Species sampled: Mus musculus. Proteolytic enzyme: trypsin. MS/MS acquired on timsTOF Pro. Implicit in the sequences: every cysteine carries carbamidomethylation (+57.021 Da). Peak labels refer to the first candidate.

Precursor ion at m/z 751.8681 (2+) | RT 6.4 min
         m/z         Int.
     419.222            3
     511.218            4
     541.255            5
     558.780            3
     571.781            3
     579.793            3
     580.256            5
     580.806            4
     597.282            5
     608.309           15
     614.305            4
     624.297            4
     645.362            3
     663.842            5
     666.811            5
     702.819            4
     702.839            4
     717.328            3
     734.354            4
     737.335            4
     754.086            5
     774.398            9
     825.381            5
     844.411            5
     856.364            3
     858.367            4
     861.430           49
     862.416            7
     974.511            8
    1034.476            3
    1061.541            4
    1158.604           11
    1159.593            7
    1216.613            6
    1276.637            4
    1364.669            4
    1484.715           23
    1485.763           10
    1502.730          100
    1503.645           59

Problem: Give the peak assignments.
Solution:
* 645.362 = y5
* 774.398 = y6
* 861.430 = y7
* 974.511 = y8
* 1061.541 = y9
* 1158.604 = y10
* 579.793 = y10 2+
* 608.309 = y11 2+
* 858.367 = b9
* 844.411 = y7-NH3
* 663.842 = y12-H2O 2+
* 511.218 = b6-H2O
* 624.297 = b7-H2O
* 1502.730 = prec

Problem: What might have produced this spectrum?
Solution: TGEGPSLSEQELQK (confidence 0.99)

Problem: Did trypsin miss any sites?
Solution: None were missed.